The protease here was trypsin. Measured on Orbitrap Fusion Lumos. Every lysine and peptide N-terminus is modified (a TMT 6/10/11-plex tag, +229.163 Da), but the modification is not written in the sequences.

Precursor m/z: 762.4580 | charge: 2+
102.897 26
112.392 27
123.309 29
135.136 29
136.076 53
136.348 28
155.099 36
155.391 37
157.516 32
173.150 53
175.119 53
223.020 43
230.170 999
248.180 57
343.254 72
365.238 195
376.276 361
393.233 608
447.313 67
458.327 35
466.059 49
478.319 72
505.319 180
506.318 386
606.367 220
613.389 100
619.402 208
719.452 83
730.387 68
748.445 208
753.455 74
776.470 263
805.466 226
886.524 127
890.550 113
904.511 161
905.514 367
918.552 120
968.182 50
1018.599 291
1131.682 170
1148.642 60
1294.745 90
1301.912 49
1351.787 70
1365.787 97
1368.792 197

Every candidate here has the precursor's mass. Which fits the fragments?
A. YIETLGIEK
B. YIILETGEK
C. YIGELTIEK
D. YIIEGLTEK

D
Compare the matched b and y ions: 7 for A, 9 for B, 9 for C and 15 for D.

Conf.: firm, 99%
Annotation: immonium Y 136.08 | intact tag 230.17 | a1 365.24 | y1 376.28 | b1 393.23 | a2 478.32 | y2 505.32 | b2 506.32 | y3 606.37 | b3 619.40 | y4 719.45 | b4 748.45 | prec-H2O++ 753.46 | y5 776.47 | b5 805.47 | a6 890.55 | y6 905.51 | b6 918.55 | y7 1018.60 | y8 1131.68 | b8 1148.64